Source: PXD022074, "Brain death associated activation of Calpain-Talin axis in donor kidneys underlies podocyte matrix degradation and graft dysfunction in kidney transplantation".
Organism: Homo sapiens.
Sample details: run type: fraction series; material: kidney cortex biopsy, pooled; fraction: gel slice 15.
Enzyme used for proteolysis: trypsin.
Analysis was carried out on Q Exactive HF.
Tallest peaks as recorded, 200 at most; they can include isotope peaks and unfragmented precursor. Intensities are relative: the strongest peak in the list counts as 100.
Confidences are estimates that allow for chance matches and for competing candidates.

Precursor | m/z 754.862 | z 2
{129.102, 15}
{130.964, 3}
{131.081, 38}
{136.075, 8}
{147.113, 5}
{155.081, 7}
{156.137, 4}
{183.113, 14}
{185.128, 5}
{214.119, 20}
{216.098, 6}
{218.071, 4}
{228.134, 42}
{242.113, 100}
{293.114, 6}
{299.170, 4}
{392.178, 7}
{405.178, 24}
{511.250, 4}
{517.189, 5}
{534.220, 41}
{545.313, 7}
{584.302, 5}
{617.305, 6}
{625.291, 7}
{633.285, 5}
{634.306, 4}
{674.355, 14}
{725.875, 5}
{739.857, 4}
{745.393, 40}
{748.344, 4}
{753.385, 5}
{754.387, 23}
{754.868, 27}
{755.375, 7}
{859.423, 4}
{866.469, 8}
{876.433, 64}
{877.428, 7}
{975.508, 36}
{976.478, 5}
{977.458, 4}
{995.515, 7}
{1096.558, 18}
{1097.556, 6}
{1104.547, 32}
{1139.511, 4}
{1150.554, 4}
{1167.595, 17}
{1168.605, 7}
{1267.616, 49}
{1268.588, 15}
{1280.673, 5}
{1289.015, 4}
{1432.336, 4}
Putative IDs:
- [Delta:H(2)C(2)]-SQYEVMAEQNRK - moderate, 80%
Precursor neutral mass: 1507.709 Da
Fragment assignments: y1-H2O = 129.102, Y immonium = 136.075, y1 = 147.113, a2 = 214.119, b2 = 242.113, internal YE = 293.114, internal YEV = 392.178, b3 = 405.178, b4-NH3 = 517.189, b4 = 534.220, y4 = 545.313, b5 = 633.285, y10^2 = 634.306, y5 = 674.355, y6 = 745.393, y7 = 876.433, y8 = 975.508, y9 = 1104.547, y10 = 1267.616